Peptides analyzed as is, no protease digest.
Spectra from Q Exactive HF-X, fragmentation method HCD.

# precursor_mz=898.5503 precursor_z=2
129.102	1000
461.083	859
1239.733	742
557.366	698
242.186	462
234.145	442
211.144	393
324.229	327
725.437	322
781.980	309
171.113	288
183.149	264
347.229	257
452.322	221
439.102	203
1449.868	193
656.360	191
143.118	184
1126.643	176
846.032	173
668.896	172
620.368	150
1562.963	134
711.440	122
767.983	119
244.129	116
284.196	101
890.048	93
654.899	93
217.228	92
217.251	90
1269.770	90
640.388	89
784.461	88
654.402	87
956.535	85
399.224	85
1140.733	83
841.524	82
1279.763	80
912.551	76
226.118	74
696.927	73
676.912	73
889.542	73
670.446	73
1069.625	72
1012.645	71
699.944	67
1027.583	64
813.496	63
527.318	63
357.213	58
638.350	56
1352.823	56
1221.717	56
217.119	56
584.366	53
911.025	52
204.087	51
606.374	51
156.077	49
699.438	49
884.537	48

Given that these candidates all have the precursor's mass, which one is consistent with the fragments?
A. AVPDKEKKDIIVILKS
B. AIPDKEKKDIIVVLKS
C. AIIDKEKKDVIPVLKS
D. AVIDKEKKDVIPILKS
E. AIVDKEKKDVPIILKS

Final answer: D, AVIDKEKKDVIPILKS. Matched b and y ion counts: 10 for A, 7 for B, 7 for C, 27 for D and 22 for E.

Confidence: high, 99%
Annotated peaks: 143.118 [a2], 171.113 [b2], 183.149 [int(IP-CO)], 211.144 [int(IP)], 217.119 [y2-NH3], 234.145 [y2], 242.186 [int(LK)], 244.129 [int(DK)], 284.196 [b3], 324.229 [int(IPI)], 347.229 [y3], 357.213 [int(IDK)], 399.224 [b4], 452.322 [int(PILK)], 527.318 [b5], 557.366 [y5], 620.368 [b11(2+)], 638.350 [b6-H2O], 656.360 [b6], 668.896 [b12(2+)], 670.446 [y6], 699.438 [y12(2+)], 699.944 [y12(2+) iso1], 725.437 [b13(2+)], 781.980 [b14(2+)], 784.461 [b7], 813.496 [y14(2+)], 846.032 [b15(2+)], 884.537 [y8], 889.542 [parent-H2O(2+)], 890.048 [parent-H2O(2+) iso1], 912.551 [b8], 1012.645 [y9], 1027.583 [b9], 1126.643 [b10], 1140.733 [y10], 1221.717 [b11-H2O], 1239.733 [b11], 1269.770 [y11], 1449.868 [b13], 1562.963 [b14]